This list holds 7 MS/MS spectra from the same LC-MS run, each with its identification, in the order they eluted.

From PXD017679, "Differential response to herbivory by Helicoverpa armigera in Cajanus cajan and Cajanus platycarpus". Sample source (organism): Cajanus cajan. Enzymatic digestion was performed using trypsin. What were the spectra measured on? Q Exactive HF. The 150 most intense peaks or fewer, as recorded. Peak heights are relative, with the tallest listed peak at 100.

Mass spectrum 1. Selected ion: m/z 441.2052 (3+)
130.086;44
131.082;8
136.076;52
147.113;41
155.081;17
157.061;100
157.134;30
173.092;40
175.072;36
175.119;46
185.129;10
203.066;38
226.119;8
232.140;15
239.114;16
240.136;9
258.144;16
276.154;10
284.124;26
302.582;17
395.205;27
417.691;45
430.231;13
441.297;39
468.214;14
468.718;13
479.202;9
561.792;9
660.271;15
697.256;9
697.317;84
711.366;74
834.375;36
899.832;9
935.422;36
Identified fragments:
| m/z | ion |
|---|---|
| 130.086 | y1-17 |
| 136.076 | immonium Y |
| 147.113 | y1 |
| 157.134 | AI-28 internal |
| 175.072 | a2 |
| 185.129 | AI internal |
| 203.066 | b2 |
| 239.114 | TH internal |
| 258.144 | y2-18 |
| 276.154 | y2 |
| 417.691 | y7(2+) |
| 468.214 | y8(2+) |
| 468.718 | y8(2+) 13C |
| 697.317 | y6 |
| 834.375 | y7 |
| 935.422 | y8 |
Peptide: SDAITHGSNYEK
Match probability: 0.99
Protein: Two pore calcium channel protein 1 (KK1_024771, A0A151SEX8)

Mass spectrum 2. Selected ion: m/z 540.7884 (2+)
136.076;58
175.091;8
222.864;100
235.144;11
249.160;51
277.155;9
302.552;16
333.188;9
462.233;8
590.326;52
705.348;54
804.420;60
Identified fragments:
| m/z | ion |
|---|---|
| 136.076 | immonium Y |
| 249.160 | a2 |
| 277.155 | b2 |
| 333.188 | y3 |
| 462.233 | y4 |
| 590.326 | y5 |
| 705.348 | y6 |
| 804.420 | y7 |
Peptide: LYVDKETGR
Match probability: 0.99
Protein: HIV Tat-specific factor 1 isogeny (KK1_007243, A0A151U5M3)

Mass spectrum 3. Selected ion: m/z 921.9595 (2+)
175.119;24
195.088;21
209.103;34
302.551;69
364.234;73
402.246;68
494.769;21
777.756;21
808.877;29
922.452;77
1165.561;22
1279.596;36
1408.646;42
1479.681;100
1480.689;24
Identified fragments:
| m/z | ion |
|---|---|
| 175.119 | y1 |
| 209.103 | HA internal |
| 364.234 | b3 |
| 402.246 | y3 |
| 808.877 | y14(2+) |
| 1165.561 | y10 |
| 1279.596 | y11 |
| 1408.646 | y12 |
| 1479.681 | y13 |
| 1480.689 | y13 13C |
Peptide: LLHAENGNYSQVDLNR
Match probability: 0.90
Protein: Aspartyl/glutamyl-tRNA(Asn/Gln) amidotransferase subunit B (KK1_016005, A0A151T3D2)

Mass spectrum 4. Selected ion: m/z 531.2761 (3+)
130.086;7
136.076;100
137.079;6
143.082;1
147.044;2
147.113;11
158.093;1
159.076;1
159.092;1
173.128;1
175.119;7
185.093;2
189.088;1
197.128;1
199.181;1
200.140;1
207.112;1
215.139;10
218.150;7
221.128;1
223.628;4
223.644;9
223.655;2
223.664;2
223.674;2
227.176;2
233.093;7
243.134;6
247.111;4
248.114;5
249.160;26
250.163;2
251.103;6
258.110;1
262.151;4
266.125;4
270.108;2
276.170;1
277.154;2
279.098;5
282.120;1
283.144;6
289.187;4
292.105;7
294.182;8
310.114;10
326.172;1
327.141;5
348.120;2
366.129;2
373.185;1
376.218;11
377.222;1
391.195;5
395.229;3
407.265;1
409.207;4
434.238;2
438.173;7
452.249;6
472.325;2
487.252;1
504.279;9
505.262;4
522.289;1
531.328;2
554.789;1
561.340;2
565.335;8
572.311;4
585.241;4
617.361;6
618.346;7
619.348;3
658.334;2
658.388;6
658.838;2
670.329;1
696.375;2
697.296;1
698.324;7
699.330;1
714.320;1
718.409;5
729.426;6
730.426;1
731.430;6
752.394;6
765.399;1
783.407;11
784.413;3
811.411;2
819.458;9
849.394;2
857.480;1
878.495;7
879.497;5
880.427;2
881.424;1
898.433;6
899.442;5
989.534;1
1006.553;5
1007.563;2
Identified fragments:
| m/z | ion |
|---|---|
| 130.086 | y1-17 |
| 136.076 | immonium Y |
| 137.079 | immonium Y 13C |
| 143.082 | AA internal |
| 147.113 | y1 |
| 159.076 | SA internal |
| 199.181 | LL-28 internal |
| 200.140 | y2-18 |
| 215.139 | LE-28 internal |
| 218.150 | y2 |
| 227.176 | LL internal |
| 243.134 | LE internal |
| 249.160 | a2 |
| 250.163 | a2 13C |
| 266.125 | HQ internal |
| 277.154 | b2 |
| 289.187 | y3 |
| 310.114 | GDH internal |
| 376.218 | y4 |
| 377.222 | y4 13C |
| 438.173 | GDHQ internal |
| 487.252 | y5-18 |
| 505.262 | y5 |
| 572.311 | y10(2+) |
| 618.346 | y6 |
| 619.348 | y6 13C |
| 658.334 | y12(2+) |
| 658.838 | y12(2+) 13C |
| 697.296 | b6-17 |
| 714.320 | b6 |
| 731.430 | y7 |
| 878.495 | y8 |
| 879.497 | y8 13C |
| 989.534 | y9-17 |
| 1006.553 | y9 |
| 1007.563 | y9 13C |
Peptide: YIGDHQFLLESAAK
Match probability: 0.99
Protein: Uncharacterized protein ywbO (KK1_020693, A0A151UAZ8)
Likely interfering peptide: YDSMLGTFK, charge 2, m/z 531.25; its peaks: b2 279.098, y2 294.182, b3 366.129, y3 395.229, y4 452.249, y5 565.335, y6 696.375, y7 783.407, y8 898.433

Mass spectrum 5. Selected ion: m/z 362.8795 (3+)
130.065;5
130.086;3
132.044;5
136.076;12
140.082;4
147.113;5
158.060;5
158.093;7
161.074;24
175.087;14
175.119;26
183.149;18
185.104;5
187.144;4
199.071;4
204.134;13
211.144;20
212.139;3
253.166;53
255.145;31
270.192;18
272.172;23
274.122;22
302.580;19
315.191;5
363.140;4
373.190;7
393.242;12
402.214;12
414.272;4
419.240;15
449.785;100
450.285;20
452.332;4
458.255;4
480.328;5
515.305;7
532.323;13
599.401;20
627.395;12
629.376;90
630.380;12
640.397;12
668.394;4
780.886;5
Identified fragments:
| m/z | ion |
|---|---|
| 158.093 | y1-17 |
| 161.074 | a2 |
| 175.119 | y1 |
| 183.149 | PL-28 internal |
| 211.144 | PL internal |
| 255.145 | y2-17 |
| 270.192 | LR internal |
| 272.172 | y2 |
| 315.191 | y5(2+) |
| 393.242 | y6(2+) |
| 402.214 | y3-17 |
| 419.240 | y3 |
| 449.785 | y7(2+) |
| 450.285 | y7(2+) 13C |
| 458.255 | b4 |
| 480.328 | LRPL internal |
| 515.305 | y8(2+) |
| 532.323 | y4 |
| 629.376 | y5 |
| 630.380 | y5 13C |
| 640.397 | a6 |
| 668.394 | b6 |
Peptide: GMLRPLFPR
Match probability: 0.99
Protein: Enoyl reductase (ER) domain-containing protein (KK1_002625, A0A151SNI9)

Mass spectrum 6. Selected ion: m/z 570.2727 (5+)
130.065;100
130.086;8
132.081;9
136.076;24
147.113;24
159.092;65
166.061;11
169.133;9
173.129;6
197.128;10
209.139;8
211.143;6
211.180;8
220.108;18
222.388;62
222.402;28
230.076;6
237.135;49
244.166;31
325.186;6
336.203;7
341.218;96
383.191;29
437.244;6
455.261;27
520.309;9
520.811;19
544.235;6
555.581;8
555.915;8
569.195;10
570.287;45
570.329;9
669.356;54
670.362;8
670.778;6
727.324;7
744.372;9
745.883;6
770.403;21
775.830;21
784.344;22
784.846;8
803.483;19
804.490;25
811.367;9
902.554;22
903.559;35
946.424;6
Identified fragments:
| m/z | ion |
|---|---|
| 130.086 | y1-17 |
| 147.113 | y1 |
| 159.092 | immonium W |
| 169.133 | PV-28 internal |
| 197.128 | PV internal |
| 230.076 | DN internal |
| 244.166 | y2 |
| 325.186 | LNP internal |
| 341.218 | y3 |
| 455.261 | y4 |
| 555.581 | b14(3+) |
| 555.915 | b14(3+) 13C |
| 669.356 | y6 |
| 670.362 | y6 13C |
| 670.778 | b11(2+) |
| 727.324 | b12(2+) |
| 745.883 | y13-17(2+) |
| 770.403 | y7 |
| 775.830 | b13-17(2+) |
| 784.344 | b13(2+) |
| 784.846 | b13(2+) 13C |
| 946.424 | b16(2+) |
Peptide: SNHDDEHTFKELNPVQWTVDNPPK
Match probability: 0.90
Protein: Protein thiJ (KK1_026812, A0A151S9C5)

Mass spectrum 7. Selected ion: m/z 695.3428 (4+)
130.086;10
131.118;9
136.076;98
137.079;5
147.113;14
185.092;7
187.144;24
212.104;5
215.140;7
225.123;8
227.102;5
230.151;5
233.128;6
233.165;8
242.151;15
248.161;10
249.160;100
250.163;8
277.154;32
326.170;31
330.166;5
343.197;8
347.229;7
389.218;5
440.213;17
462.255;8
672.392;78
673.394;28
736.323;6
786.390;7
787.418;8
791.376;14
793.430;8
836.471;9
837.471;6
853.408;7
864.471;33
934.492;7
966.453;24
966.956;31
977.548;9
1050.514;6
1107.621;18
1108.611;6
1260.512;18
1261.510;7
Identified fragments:
| m/z | ion |
|---|---|
| 130.086 | y1-17 |
| 136.076 | immonium Y |
| 137.079 | immonium Y 13C |
| 147.113 | y1 |
| 187.144 | TL-28 internal |
| 215.140 | TL internal |
| 227.102 | PE internal |
| 230.151 | y2-18 |
| 242.151 | IQ internal |
| 248.161 | y2 |
| 249.160 | a2 |
| 250.163 | a2 13C |
| 277.154 | b2 |
| 326.170 | LDP internal |
| 330.166 | TLD internal |
| 343.197 | IQT internal |
| 347.229 | y3 |
| 462.255 | y4 |
| 672.392 | y6 |
| 673.394 | y6 13C |
| 736.323 | PEHEDK internal |
| 787.418 | y7 |
| 853.408 | y14(2+) |
| 934.492 | y8 |
| 966.453 | y16(2+) |
| 966.956 | y16(2+) 13C |
Peptide: LYIQTLDPEHEDKFDFDPLDVTK
Match probability: 0.90
Protein: Catalase (KK1_011456, A0A151TDV4)